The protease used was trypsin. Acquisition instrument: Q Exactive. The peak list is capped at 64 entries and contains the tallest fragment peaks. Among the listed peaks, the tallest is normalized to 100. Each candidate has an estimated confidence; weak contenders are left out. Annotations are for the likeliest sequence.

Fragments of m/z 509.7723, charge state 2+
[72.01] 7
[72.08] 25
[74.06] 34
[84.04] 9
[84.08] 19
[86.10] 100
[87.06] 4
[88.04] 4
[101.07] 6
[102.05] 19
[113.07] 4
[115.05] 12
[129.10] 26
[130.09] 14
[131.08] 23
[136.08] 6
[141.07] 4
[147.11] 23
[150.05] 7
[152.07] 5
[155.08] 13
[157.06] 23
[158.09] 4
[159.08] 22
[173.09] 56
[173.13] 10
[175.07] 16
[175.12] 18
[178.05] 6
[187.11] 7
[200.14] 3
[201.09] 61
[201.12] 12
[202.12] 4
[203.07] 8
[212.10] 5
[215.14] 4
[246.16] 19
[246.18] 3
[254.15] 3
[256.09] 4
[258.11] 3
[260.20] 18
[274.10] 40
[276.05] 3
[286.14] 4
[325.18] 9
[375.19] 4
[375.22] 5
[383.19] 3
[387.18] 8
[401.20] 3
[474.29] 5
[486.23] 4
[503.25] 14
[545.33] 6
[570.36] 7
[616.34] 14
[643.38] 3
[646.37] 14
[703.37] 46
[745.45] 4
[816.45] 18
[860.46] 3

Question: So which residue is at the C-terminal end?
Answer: K = lysine.

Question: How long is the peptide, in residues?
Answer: The peptide is 10 residues long.

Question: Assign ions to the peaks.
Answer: 147.11 -> y(1) | 260.20 -> y(2) | 375.22 -> y(3) | 474.29 -> y(4) | 545.33 -> y(5) | 646.37 -> y(6) | 745.45 -> y(7) | 860.46 -> y(8) | 159.08 -> b(2) | 274.10 -> b(3) | 129.10 -> y(1)-18 | 130.09 -> y(1)-17 | 141.07 -> b(2)-18 | 256.09 -> b(3)-18 | 74.06 -> a(1) | 131.08 -> a(2) | 286.14 -> internal AVD | 387.18 -> internal DVTA | 72.08 -> immonium V | 84.08 -> immonium K-17 | 86.10 -> immonium L/I | 88.04 -> immonium D

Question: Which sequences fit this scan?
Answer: TGDVTAVDLK
Conf.: firm, 99%
Other possibilities: n/a
Probably mixed in: AEISLQEAR (2+), giving 175.12 -> y(1) | 201.09 -> b(2) | 246.16 -> y(2) | 375.19 -> y(3) | 401.20 -> b(4) | 503.25 -> y(4) | 616.34 -> y(5) | 703.37 -> y(6) | 816.45 -> y(7)